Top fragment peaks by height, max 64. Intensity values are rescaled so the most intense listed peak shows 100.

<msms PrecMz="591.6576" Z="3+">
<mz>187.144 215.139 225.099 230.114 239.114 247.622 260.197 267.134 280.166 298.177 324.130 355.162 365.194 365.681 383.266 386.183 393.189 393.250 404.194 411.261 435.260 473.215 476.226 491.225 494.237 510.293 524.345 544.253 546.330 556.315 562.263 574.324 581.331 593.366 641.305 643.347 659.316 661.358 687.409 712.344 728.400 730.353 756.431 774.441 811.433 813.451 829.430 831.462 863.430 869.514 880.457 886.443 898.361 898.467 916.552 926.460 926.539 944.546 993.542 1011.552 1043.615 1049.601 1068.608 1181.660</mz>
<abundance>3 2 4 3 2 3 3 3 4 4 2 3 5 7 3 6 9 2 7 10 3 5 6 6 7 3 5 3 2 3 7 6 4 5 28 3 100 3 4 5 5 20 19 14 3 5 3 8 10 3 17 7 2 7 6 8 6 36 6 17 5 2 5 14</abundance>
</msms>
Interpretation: IPSILYSLGVAPASHTF, probability 99%
Formula: C84H129N19O23 | Precursor error: +0.1 ppm | Matched intensity: 68% | Cleavages seen: 13 of 16 | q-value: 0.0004 | Cleavage: one end was not made by the enzyme
Fragment annotation: 225.10 int SH, 239.11 int HT, 267.13 y2, 280.17 b3-18, 298.18 b3, 365.68 y7(2+), 383.27 a4, 386.18 y3-18, 393.19 int PASH, 393.25 b4-18, 404.19 y3, 411.26 b4, 473.22 y4-18, 491.23 y4, 494.24 int PASHT, 524.35 b5, 544.25 y5-18, 562.26 y5, 574.32 int PSILY, 641.31 y6-18, 659.32 y6, 661.36 int PSILYS, 687.41 b6, 712.34 y7-18, 730.35 y7, 756.43 b7-18, 774.44 b7, 869.51 b8-18, 886.44 y9, 916.55 a9, 926.54 b9-18, 944.55 b9, 1043.62 b10

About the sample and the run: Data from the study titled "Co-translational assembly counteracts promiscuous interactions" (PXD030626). The analysed material came from Saccharomyces cerevisiae. Recorded for this sample: material: affinity pull-down eluate. Proteolysis: trypsin. Mass spectrometer: Orbitrap Fusion Lumos. Fragments with a clear isotope pattern were recalculated as singly charged ions.